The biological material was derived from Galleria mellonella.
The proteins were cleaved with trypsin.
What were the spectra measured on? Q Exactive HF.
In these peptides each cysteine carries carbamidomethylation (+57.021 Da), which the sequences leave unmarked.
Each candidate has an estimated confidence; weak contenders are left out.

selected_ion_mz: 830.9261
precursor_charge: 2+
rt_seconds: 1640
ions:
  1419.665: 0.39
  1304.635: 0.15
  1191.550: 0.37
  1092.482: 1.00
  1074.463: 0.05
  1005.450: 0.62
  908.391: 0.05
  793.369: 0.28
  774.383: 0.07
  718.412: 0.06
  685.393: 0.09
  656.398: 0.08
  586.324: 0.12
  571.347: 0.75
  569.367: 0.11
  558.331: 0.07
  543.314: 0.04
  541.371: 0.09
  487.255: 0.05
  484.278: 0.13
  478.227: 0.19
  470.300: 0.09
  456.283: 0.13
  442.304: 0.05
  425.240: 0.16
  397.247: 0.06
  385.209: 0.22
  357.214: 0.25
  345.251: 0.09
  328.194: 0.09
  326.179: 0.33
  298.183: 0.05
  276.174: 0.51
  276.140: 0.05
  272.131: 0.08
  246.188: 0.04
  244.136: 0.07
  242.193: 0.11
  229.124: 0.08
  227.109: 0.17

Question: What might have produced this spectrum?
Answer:
#1 IKDLVSPN(+0.98)SLDSDTR, very high, 98%

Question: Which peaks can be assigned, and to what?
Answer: b3 at 357.21, int(LVSP) at 397.25, a4 at 442.30, int(KDLV) at 456.28, b4 at 470.30, y4 at 478.23, a5 at 541.37, b5 at 569.37, b6 at 656.40, y14(2+) at 774.38, y7 at 793.37, y8 at 908.39, y9 at 1005.45, y10-H2O at 1074.46, y10 at 1092.48, y11 at 1191.55, y12 at 1304.64, y13 at 1419.67

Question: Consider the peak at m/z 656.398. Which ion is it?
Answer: m/z 656.398 is due to b6, that is, the first 6 residues (IKDLVS), charge 1+.

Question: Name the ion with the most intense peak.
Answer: m/z 1092.482 = y10; the last 10 residues (SPNSLDSDTR), charge 1+.

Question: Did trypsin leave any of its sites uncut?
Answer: Yes, 1: after K2.